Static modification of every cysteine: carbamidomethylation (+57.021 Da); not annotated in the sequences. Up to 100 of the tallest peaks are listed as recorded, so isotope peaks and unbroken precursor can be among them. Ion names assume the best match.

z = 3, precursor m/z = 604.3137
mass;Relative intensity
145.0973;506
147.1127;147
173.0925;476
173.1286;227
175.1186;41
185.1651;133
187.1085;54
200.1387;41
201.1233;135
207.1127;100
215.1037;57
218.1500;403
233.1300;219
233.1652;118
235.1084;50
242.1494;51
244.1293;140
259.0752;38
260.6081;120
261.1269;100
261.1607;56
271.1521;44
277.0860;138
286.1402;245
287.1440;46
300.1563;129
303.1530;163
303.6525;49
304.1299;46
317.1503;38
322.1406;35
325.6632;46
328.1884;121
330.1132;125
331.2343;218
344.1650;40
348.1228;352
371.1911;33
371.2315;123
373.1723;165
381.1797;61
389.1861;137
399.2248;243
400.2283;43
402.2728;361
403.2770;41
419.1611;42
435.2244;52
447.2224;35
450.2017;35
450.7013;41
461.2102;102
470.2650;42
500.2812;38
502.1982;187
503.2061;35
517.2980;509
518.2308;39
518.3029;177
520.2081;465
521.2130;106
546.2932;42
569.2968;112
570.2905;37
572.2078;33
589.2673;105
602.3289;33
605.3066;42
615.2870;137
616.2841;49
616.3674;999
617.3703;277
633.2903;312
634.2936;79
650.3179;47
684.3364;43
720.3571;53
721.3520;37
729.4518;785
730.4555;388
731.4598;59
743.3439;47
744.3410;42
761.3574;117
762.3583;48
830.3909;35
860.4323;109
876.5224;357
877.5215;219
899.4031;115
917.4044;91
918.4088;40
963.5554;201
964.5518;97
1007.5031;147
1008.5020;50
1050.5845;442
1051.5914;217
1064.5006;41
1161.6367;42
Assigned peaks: 147.1127 -> y1; 218.1500 -> y2; 331.2343 -> y3; 402.2728 -> y4; 517.2980 -> y5; 616.3674 -> y6; 729.4518 -> y7; 876.5224 -> y8; 963.5554 -> y9; 1050.5845 -> y10; 173.0925 -> b2; 244.1293 -> b3; 373.1723 -> b4; 520.2081 -> b5; 633.2903 -> b6; 761.3574 -> b7; 200.1387 -> y2-H2O; 201.1233 -> y2-NH3; 502.1982 -> b5-H2O; 569.2968 -> b6-CH4SO; 615.2870 -> b6-H2O; 743.3439 -> b7-H2O; 917.4044 -> b9-H2O; 145.0973 -> a2; 187.1085 -> internal VD-CO; 207.1127 -> internal SF-CO; 215.1037 -> internal VD; 233.1300 -> internal M(+15.99)I-CO; 233.1652 -> internal FL-CO; 235.1084 -> internal SF; 242.1494 -> internal IQ; 259.0752 -> internal EM(+15.99)-H2O; 261.1269 -> internal M(+15.99)I; 261.1607 -> internal FL; 277.0860 -> internal EM(+15.99); 286.1402 -> internal VDA; 300.1563 -> internal DAI; 304.1299 -> internal SSF-H2O; 322.1406 -> internal SSF; 328.1884 -> internal LVD; 330.1132 -> internal AEM(+15.99)-H2O; 348.1228 -> internal AEM(+15.99); 371.1911 -> internal DAIA; 389.1861 -> internal M(+15.99)IQ; 399.2248 -> internal LVDA; 419.1611 -> internal AAEM(+15.99); 435.2244 -> internal SSFL; 450.2017 -> internal QSSF; 461.2102 -> internal AEM(+15.99)I; 518.2308 -> internal EM(+15.99)IQ; 287.1440 -> internal VDA isotope; 400.2283 -> internal LVDA isotope; 403.2770 -> y4 isotope; 503.2061 -> b5-H2O isotope; 518.3029 -> y5 isotope; 521.2130 -> b5 isotope; 617.3703 -> y6 isotope; 634.2936 -> b6 isotope; 730.4555 -> y7 isotope; 731.4598 -> y7 2nd isotope; 744.3410 -> b7-H2O isotope; 762.3583 -> b7 isotope; 877.5215 -> y8 isotope; 918.4088 -> b9-H2O isotope; 964.5518 -> y9 isotope; 1051.5914 -> y10 isotope
Candidate: TAAEM(+15.99)IQSSFLVDAIAK [99%]
Modified residues: oxidation on M5
Calculated mass: 1809.9183 Da
Error: +0.6 ppm
Backbone bonds with an ion: 15 of 16
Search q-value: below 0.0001
Residues the ladder does not order: T1-A2

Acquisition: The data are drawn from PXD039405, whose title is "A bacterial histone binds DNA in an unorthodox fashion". Sample conditions: organism: Bdellovibrio bacteriovorus; material: cells; extract: whole cell extract; method: Q Exactive, HCD, 120 min gradient. Digestion enzyme: trypsin. Which fragmentation method? HCD.